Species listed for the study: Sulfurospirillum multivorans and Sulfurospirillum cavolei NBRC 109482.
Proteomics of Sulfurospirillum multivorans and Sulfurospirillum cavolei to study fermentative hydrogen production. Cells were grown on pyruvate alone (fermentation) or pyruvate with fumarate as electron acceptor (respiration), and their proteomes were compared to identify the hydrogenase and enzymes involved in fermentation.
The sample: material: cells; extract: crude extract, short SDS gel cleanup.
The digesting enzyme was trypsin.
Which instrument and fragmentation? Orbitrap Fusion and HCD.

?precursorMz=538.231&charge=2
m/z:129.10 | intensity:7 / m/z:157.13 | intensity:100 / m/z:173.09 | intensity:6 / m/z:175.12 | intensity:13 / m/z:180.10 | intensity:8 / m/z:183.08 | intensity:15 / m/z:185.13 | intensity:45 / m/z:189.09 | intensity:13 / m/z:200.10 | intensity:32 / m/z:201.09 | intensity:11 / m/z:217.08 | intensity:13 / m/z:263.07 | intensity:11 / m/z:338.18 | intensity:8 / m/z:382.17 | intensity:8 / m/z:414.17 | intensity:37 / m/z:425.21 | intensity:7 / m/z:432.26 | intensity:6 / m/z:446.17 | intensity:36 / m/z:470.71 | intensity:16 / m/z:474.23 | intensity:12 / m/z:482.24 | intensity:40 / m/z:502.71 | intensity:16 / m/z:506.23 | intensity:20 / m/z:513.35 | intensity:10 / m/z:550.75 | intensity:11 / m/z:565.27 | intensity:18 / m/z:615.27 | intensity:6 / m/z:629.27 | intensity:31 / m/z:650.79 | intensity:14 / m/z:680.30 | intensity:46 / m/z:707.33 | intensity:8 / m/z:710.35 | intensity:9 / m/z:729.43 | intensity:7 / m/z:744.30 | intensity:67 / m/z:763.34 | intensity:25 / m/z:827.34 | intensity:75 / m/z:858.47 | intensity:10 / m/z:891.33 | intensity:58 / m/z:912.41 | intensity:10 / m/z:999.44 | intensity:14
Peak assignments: 175.12 = y1 +R, 338.18 = y2 +Y, 425.21 = y3 +S, 482.24 = y4 +G, 629.27 = y5 +M[Oxidation], 744.30 = y6 +D, 891.33 = y7 +M[Oxidation], 446.17 = y7^2, 502.71 = y8^2 +L, 185.13 = b2 +AL, 565.27 = y5-64, 680.30 = y6-64, 827.34 = y7-64, 414.17 = y7-64^2, 470.71 = y8-64^2, 157.13 = a2, 506.23 = prec-64^2, 263.07 = internal M[Oxidation]D
Call: ALM[Oxidation]DM[Oxidation]GSYR
Estimated confidence: high, 99%
Chemical formula: C43H70N12O16S2; Explained intensity: 71%; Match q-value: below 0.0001; Protein match: Small ribosomal subunit protein uS13 (rpsM, A0AA86AQA8); Location: 80-88
Apparently also in the isolation window: AQIAETSSDYDREK, charge 3, m/z 538.25; its peaks: 200.10 = b2, 432.26 = y3, 710.35 = y5, 912.41 = y7, 999.44 = y8